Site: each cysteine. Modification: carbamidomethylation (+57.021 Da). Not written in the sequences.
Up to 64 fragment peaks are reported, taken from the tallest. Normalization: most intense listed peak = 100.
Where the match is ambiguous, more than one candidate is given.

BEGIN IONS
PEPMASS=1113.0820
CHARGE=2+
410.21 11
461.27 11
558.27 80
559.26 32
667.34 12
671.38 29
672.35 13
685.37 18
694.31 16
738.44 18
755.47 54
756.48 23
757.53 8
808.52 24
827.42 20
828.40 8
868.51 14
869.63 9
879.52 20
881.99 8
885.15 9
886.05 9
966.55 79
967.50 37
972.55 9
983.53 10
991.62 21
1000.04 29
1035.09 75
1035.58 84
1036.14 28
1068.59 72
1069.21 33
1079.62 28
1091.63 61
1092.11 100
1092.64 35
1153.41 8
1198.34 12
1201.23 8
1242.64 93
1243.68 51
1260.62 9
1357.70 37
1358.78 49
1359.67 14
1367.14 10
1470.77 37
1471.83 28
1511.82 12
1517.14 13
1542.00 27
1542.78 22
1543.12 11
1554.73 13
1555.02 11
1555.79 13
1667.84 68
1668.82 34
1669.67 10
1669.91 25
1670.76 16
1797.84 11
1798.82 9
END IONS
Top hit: [+43.0058]-IATVQQAIDYISAHLPKQDA
Match confidence: moderate
Competing matches: -
Interpreted peaks: 410.21 b4-H2O, 461.27 y4, 558.27 y5, 559.26 y5 13C, 667.34 b6-NH3, 671.38 y6, 672.35 y6 13C, 738.44 b7-NH3, 755.47 b7, 756.48 b7 13C, 808.52 y7, 868.51 b8, 869.63 b8 13C, 879.52 y8, 966.55 y9, 967.50 y9 13C, 983.53 b9, 1035.09 y19 2+, 1068.59 b19 2+, 1079.62 y10, 1242.64 y11, 1243.68 y11 13C, 1357.70 y12, 1470.77 y13, 1471.83 y13 13C, 1554.73 b14, 1667.84 b15, 1668.82 b15 13C, 1669.91 y15, 1670.76 y15 13C, 1797.84 y16, 1798.82 y16 13C

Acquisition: The origin of the sample is Acidithiobacillus caldus. Part of a biomining project studying planktonic and mineral-attached (biofilm) cells of acidophilic bacteria during chalcopyrite bioleaching, alone or in combinations and inoculation orders. This dataset holds proteomes of planktonic Acidithiobacillus caldus cells. Sample conditions: material: planktonic cells. The proteins had been digested by trypsin. Instrument = LTQ Orbitrap Elite. Fragment m/z values are accurate only to about 0.5.